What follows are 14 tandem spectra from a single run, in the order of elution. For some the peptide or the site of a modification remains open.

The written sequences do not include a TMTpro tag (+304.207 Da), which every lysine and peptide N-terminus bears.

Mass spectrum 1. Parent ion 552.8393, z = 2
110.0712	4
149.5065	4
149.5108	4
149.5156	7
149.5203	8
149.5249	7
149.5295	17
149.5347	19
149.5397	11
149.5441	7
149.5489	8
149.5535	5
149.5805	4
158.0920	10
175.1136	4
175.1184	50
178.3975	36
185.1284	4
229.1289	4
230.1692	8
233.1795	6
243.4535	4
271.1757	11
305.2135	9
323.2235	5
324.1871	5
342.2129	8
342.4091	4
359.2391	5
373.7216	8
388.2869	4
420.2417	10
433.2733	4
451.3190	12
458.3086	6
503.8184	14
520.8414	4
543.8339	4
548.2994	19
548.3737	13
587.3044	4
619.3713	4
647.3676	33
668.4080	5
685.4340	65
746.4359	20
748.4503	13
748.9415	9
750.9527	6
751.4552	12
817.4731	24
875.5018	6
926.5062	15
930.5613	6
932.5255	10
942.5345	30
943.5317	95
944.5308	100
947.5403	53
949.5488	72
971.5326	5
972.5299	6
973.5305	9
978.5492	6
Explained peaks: y1-17 = 158.0920 | y1 = 175.1184 | y2-17 = 271.1757 | tag ion = 305.2135 | y3-17 = 342.2129 | y3 = 359.2391 | b1 = 420.2417 | y4 = 458.3086 | parent-18^2 = 543.8339 | b2 = 548.2994 | a3 = 619.3713 | b3 = 647.3676 | y6-17 = 668.4080 | y6 = 685.4340 | b4 = 746.4359 | b5 = 817.4731 | b6 = 930.5613
Best match: DQVVALR
Confidence: good, 90%
Next best: nothing close
PTMs: only the fixed ones
Mass error: +1.5 ppm
Share of listed intensity explained: 29%
Backbone bonds with an ion: 6 of 6

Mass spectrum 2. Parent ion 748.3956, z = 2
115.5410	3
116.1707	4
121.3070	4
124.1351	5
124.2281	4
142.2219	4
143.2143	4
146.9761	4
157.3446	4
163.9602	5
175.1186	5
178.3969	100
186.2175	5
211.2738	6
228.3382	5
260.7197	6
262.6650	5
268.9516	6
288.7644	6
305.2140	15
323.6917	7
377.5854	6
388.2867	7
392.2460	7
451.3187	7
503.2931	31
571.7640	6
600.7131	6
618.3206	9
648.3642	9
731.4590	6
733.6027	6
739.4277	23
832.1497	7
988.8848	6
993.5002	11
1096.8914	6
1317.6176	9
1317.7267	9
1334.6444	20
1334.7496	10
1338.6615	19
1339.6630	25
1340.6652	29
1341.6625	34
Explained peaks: none made
Best match: no peptide assigned

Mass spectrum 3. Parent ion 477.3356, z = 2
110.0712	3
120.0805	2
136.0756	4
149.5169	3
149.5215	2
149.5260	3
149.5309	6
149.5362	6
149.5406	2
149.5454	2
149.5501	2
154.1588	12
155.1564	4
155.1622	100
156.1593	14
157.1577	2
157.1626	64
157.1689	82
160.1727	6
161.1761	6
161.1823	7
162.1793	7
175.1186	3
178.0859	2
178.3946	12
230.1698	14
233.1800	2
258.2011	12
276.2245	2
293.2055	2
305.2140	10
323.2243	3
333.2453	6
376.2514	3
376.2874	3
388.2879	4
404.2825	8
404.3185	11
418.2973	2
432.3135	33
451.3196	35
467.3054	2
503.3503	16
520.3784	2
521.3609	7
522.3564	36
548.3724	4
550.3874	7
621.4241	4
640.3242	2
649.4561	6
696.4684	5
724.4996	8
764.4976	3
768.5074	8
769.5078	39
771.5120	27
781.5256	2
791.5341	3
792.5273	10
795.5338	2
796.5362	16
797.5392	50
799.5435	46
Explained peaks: none made
Best match: no confident match

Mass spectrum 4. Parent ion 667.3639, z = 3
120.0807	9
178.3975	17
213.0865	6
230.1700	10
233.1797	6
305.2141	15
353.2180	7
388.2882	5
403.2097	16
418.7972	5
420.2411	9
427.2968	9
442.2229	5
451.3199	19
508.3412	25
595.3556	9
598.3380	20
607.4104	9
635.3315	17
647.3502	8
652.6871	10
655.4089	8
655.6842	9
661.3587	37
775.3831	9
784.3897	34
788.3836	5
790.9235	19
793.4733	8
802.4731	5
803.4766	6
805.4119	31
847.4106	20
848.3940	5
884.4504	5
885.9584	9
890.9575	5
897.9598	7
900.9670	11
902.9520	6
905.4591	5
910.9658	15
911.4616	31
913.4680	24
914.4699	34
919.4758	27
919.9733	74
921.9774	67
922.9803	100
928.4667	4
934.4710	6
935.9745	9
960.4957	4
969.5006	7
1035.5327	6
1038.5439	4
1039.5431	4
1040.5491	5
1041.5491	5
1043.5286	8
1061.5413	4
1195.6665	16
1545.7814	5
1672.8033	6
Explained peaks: none made
Best match: no reliable match

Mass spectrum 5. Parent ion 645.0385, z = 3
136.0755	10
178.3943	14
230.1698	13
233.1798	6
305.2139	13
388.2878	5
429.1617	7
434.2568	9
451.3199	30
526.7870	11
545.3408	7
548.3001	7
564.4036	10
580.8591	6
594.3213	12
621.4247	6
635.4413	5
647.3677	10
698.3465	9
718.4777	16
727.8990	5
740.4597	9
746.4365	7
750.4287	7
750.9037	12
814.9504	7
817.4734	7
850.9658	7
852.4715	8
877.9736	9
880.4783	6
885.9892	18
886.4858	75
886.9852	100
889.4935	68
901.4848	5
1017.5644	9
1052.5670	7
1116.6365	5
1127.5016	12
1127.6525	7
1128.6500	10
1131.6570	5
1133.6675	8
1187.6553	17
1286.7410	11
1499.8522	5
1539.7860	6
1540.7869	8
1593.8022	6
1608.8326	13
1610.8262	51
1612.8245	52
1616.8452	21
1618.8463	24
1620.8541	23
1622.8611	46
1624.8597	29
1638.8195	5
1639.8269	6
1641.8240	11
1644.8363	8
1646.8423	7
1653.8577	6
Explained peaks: none made
Best match: unknown

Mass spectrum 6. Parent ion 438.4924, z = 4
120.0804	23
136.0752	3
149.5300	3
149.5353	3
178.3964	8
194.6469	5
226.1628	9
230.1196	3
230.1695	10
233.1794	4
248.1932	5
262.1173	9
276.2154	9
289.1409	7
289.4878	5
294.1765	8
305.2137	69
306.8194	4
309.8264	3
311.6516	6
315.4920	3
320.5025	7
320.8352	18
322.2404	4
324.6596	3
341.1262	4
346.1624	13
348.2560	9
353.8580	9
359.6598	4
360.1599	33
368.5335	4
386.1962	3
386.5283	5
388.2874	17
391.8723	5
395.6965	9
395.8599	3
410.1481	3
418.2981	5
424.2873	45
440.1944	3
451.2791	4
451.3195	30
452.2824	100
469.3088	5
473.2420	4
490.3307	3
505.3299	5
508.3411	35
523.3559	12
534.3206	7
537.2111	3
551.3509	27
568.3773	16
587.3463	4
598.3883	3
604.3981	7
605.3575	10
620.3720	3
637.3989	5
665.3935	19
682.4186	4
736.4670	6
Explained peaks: none made
Best match: unknown

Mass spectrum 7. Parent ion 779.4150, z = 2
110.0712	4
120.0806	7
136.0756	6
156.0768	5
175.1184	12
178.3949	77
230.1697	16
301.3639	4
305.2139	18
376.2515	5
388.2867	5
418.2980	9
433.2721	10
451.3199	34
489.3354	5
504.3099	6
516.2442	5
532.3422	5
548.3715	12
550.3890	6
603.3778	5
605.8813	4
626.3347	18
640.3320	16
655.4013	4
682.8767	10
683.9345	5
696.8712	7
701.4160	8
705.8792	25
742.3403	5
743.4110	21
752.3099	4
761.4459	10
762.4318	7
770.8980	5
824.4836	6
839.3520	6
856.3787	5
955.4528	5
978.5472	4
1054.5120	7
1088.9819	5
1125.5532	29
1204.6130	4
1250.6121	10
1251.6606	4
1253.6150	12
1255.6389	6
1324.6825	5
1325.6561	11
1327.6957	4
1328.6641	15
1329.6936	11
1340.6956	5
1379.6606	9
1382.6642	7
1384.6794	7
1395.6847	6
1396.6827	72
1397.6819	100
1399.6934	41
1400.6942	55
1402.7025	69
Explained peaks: none made
Best match: unassigned

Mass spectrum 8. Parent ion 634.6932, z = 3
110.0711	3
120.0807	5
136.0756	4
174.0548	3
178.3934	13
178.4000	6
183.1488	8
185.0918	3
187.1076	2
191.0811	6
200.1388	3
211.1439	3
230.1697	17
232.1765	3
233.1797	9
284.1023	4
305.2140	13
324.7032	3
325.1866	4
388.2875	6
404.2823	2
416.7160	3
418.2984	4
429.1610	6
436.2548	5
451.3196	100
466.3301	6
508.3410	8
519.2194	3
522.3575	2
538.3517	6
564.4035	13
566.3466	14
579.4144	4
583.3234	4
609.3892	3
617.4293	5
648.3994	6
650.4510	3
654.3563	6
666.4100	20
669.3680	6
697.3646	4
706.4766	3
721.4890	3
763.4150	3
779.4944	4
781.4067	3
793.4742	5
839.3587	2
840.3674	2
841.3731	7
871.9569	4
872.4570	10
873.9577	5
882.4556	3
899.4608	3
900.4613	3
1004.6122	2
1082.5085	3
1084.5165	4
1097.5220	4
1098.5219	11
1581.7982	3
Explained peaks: immonium F = 120.0807 | tag ion = 305.2140 | internal-PIN = 325.1866 | b1 = 436.2548 | y1 = 451.3196 | y2 = 566.3466 | b2 = 583.3234 | a3 = 669.3680 | b3 = 697.3646 | y4 = 793.4742 | b5 = 899.4608
Best match: MFNTTPINIDK
Confidence: good, 90%
Next best: nothing close
PTMs: only the fixed ones
Mass error: +0.0 ppm
Share of listed intensity explained: 37%
Backbone bonds with an ion: 7 of 10

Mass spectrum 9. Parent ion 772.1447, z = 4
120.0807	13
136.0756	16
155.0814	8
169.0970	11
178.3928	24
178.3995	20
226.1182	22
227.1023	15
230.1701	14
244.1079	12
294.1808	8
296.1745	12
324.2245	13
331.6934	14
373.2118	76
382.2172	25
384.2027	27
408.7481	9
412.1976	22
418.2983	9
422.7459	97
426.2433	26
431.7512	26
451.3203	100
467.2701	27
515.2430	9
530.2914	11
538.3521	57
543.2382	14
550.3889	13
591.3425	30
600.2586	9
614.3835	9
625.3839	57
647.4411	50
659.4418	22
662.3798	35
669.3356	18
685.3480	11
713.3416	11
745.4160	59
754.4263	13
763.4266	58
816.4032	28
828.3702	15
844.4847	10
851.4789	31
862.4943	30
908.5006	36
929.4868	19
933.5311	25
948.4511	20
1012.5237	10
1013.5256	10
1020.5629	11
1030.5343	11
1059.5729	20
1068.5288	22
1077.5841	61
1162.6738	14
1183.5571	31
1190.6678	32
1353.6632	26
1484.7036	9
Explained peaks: none made
Best match: no peptide assigned

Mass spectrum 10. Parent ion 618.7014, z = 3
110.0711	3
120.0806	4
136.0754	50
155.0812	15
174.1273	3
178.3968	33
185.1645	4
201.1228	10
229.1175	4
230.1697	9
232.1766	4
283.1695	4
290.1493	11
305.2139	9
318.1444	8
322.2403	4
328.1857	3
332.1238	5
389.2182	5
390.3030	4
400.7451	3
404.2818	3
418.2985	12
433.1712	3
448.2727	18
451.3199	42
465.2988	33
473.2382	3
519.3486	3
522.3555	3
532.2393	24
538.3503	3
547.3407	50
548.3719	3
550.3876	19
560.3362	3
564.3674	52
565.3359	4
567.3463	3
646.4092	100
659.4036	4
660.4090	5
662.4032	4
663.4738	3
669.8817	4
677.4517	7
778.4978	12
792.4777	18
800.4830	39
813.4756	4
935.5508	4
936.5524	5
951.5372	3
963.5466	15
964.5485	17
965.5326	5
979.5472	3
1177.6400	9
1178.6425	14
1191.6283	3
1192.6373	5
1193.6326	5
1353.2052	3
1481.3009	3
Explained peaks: none made
Best match: unknown

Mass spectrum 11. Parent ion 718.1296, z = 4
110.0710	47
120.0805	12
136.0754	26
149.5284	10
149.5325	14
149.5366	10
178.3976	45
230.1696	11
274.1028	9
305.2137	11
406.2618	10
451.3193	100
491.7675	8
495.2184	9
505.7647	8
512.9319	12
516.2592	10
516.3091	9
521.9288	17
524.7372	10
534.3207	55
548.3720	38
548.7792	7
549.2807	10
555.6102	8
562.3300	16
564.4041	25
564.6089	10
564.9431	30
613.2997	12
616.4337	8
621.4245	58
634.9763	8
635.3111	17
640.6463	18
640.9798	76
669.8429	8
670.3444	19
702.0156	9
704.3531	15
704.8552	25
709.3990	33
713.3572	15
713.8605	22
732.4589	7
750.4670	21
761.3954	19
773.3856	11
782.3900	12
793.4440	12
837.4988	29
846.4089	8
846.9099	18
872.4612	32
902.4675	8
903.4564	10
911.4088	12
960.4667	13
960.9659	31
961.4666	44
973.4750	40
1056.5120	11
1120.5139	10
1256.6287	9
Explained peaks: immonium H = 110.0710 | immonium F = 120.0805 | immonium Y = 136.0754 | internal-SEG = 274.1028 | tag ion = 305.2137 | y1 = 451.3193 | internal-HELD = 495.2184 | b6^2 = 548.7792 | b6^2 iso1 = 549.2807 | b2 = 562.3300 | y2 = 564.4041 | b11^3 = 564.6089 | b7^2 = 613.2997 | y3 = 621.4245 | b13^3 = 640.6463 | b8^2 = 669.8429 | b9-18^2 = 704.3531 | b9-18^2 iso1 = 704.8552 | b3 = 709.3990 | b9^2 = 713.3572 | b9^2 iso1 = 713.8605 | y4-18 = 732.4589 | y4 = 750.4670 | y5 = 837.4988 | b11^2 = 846.4089 | b4 = 872.4612 | b13^2 = 960.4667
Best match: AWFYHSEISHELDISEGLK
Confidence: firm, 99%
Next best: nothing close
PTMs: only the fixed ones
Mass error: -1.8 ppm
Share of listed intensity explained: 47%
Backbone bonds with an ion: 14 of 18

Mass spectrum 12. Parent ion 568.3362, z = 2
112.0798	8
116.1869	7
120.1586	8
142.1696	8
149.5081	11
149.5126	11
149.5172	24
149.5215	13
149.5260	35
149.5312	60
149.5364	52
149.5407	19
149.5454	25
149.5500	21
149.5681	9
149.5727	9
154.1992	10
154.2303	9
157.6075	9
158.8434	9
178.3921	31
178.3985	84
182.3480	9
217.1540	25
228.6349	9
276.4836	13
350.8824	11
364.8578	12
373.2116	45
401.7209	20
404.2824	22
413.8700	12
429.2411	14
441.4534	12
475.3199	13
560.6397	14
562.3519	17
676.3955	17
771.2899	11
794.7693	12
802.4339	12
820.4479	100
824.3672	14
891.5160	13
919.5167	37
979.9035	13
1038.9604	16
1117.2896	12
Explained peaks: y2 = 217.1540 | b1 = 404.2824 | b2 = 475.3199 | b3 = 562.3519 | b4 = 676.3955 | b6-18 = 802.4339 | b6 = 820.4479 | a7 = 891.5160 | b7 = 919.5167
Best match: VASNSGVVV
Confidence: good, 85%
Next best: nothing close
PTMs: only the fixed ones
Mass error: +0.8 ppm
Share of listed intensity explained: 26%
Backbone bonds with an ion: 6 of 8

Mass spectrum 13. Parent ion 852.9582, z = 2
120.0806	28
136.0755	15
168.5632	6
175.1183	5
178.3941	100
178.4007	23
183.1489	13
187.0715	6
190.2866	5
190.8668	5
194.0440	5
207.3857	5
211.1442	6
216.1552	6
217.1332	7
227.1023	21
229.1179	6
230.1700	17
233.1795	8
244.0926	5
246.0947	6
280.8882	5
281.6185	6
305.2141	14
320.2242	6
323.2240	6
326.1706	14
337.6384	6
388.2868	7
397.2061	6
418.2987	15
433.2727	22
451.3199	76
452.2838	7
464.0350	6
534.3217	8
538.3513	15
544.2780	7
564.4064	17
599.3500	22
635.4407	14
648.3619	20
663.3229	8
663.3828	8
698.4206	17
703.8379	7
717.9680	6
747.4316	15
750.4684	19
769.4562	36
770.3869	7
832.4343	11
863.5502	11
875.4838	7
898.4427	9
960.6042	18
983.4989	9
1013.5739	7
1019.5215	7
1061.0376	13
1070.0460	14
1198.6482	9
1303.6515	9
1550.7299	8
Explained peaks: none made
Best match: unknown

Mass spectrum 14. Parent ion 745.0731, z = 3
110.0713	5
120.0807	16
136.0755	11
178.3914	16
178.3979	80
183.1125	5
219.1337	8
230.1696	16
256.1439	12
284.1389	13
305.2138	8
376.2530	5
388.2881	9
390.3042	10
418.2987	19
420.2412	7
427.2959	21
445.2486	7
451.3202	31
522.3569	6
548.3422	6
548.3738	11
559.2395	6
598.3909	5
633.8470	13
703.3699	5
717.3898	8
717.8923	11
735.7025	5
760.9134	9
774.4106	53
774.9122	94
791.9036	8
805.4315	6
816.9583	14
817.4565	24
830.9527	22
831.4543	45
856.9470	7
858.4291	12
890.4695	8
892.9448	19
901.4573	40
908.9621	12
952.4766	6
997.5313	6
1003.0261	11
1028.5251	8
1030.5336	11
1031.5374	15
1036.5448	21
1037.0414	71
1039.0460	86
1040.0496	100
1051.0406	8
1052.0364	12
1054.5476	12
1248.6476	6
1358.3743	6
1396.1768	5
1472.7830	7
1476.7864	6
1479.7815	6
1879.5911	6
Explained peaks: none made
Best match: unknown

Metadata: The specimen is from Saccharomyces cerevisiae. The sample: strain: W303; material: cells; genotype: wild type; medium: YEPD (yeast extract, peptone, glucose); method: TMT isobaric labelling. Digestion was done with trypsin. For these spectra the fragmentation method was HCD.